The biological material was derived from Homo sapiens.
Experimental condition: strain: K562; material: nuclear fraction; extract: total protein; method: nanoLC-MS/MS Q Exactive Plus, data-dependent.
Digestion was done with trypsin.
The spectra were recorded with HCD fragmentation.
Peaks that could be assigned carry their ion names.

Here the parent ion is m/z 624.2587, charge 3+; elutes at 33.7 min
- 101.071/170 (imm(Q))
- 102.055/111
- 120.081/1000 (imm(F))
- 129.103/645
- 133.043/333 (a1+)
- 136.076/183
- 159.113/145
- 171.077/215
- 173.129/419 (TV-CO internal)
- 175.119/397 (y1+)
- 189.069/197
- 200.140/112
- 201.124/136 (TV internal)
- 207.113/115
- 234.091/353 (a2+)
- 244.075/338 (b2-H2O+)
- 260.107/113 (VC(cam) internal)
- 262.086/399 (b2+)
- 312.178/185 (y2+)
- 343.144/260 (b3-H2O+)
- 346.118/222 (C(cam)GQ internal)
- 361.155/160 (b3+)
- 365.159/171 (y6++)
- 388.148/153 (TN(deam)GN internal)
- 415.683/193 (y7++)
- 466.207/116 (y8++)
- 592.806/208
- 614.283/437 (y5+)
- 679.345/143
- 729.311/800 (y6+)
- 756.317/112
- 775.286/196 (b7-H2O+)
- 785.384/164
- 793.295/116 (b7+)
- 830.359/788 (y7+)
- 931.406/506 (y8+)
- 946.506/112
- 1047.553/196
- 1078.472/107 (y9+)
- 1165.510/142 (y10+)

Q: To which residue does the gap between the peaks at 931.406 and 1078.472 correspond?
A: Subtraction gives 147.066, which matches the residue mass of phenylalanine (F) (147.068).

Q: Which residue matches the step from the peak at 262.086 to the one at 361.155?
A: Gap 99.069: valine (V), residue mass 99.068.

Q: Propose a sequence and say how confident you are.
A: C(cam)TVC(cam)GQSFTTN(deam)GNMHR (prob. 99%)

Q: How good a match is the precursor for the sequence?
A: Calculated m/z 624.2592 implies an error of -0.7 ppm.